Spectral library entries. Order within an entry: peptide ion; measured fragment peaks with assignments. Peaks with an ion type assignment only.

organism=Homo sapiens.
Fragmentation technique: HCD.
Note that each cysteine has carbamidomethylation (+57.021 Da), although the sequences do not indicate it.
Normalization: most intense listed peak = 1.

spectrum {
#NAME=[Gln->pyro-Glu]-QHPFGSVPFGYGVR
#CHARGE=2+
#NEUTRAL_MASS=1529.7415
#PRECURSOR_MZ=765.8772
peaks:
110.071/0.05 (imm H)
120.081/0.05 (imm F)
175.119/0.08 (y1)
217.133/0.19 (int. PF-CO)
221.103/0.30 (a2)
245.128/0.09 (int. PF)
249.098/0.68 (b2)
302.149/0.12 (int. PFG)
331.208/0.03 (y3)
346.150/0.10 (b3)
389.182/0.09 (int. PFGS)
465.224/0.12 (a4)
488.248/0.05 (int. PFGSV)
493.220/0.08 (b4)
550.241/0.09 (b5)
619.261/0.18 (b6-H2O)
637.272/0.06 (b6)
641.832/0.21 (y12(2+))
698.359/0.03 (y6)
718.331/0.13 (b7-H2O)
778.384/0.03 (y7-NH3)
795.413/1.00 (y7)
894.482/0.15 (y8)
981.515/0.13 (y9)
1038.536/0.47 (y10)
1185.605/0.21 (y11)
1282.657/0.42 (y12)
}
Match confidence: 0.99

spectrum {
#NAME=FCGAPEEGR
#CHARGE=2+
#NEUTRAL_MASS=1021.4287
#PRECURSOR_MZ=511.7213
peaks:
102.055/0.03 (imm E)
120.081/0.76 (imm F)
133.043/0.04 (imm C(cam))
175.119/0.05 (y1)
218.060/0.09 (int. CG)
227.102/0.02 (int. PE)
232.141/0.13 (y2)
280.112/0.09 (a2)
289.097/0.18 (int. CGA)
294.142/0.08 (y5(2+))
308.106/0.21 (b2)
356.145/0.03 (int. PEE)
361.183/0.10 (y3)
365.127/0.24 (b3)
408.171/0.05 (a4)
436.167/0.04 (b4)
438.188/0.07 (y8(2+))
490.225/0.03 (y4)
570.253/0.04 (y5-NH3)
587.278/0.74 (y5)
658.314/0.11 (y6)
715.336/1.00 (y7)
875.367/0.13 (y8)
}
Match confidence: 0.99